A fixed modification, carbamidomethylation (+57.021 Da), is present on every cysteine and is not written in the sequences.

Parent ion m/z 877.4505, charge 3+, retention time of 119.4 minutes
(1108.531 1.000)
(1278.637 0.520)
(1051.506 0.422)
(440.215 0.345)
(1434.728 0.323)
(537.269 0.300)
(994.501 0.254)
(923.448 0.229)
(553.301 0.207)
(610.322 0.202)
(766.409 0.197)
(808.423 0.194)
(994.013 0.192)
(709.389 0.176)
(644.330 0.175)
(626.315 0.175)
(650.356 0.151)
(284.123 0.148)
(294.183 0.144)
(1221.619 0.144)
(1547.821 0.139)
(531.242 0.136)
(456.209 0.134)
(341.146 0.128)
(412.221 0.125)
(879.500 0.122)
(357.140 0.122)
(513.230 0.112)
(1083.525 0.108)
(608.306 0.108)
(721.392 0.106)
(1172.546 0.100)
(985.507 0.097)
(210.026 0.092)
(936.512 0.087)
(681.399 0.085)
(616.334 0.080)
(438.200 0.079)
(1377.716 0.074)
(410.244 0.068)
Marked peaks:
| m/z | ion |
|---|---|
| 294.18 | y2+ +FK |
| 537.27 | y4+ +NE |
| 650.36 | y5+ +I |
| 721.39 | y6+ +A |
| 808.42 | y7+ +S |
| 923.45 | y8+ +D |
| 994.50 | y9+ +A |
| 1051.51 | y10+ +G |
| 1108.53 | y11+ +G |
| 1221.62 | y12+ +I |
| 1278.64 | y13+ +G |
| 1377.72 | y14+ +V |
| 1434.73 | y15+ +G |
| 1547.82 | y16+ +I |
| 994.01 | y21++ |
| 531.24 | b6+ |
| 644.33 | b7+ +I |
| 1083.53 | b12+ |
| 985.51 | y21-NH3++ |
| 357.14 | b4-H2O+ |
| 456.21 | b5-H2O+ |
| 513.23 | b6-H2O+ |
| 626.32 | b7-H2O+ |
| 616.33 | a7+ |
| 284.12 | int PAD |
| 341.15 | int PADG |
| 440.22 | int PADGV |
| 553.30 | int PADGVI |
What it could be:
- ASESVGIPADGVIGVGIGGADSAINEFK (prob. 0.99)
Mods: none; Elemental formula: C114H184N30O41; Monoisotopic mass: 2629.3235 Da; Precursor error: +2.3 ppm; Backbone bonds with an ion: 16 of 27; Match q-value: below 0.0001; Residues the ladder does not order: A1-G6, P8-V12, N25-E26, F27-K28

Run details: Proteolysis: trypsin. Spectra from Q Exactive.